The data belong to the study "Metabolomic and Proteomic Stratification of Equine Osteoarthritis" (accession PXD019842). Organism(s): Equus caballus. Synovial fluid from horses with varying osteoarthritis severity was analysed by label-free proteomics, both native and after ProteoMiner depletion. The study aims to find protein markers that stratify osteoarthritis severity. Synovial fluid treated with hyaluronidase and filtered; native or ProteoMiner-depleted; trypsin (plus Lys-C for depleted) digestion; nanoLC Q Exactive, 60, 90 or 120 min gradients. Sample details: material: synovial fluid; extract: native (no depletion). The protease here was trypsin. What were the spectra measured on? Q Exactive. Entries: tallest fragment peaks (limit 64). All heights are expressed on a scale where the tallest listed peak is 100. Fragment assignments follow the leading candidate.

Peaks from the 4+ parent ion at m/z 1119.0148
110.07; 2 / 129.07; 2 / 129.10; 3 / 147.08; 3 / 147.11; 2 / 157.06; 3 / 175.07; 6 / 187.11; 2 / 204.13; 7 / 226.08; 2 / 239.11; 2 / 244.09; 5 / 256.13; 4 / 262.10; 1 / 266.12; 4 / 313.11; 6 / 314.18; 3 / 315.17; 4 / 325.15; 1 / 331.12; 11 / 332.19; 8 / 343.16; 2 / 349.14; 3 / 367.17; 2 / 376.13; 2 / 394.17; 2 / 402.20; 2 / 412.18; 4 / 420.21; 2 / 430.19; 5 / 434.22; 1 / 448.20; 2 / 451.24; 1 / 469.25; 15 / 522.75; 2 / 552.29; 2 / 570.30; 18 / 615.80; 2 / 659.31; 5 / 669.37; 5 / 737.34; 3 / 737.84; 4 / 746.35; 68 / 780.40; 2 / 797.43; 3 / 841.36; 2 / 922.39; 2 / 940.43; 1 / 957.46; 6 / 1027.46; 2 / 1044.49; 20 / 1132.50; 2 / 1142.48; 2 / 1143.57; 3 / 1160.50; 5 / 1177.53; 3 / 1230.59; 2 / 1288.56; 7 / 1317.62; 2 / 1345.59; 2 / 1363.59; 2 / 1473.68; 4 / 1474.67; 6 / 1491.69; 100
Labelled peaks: none made
Proposed peptide: no confident match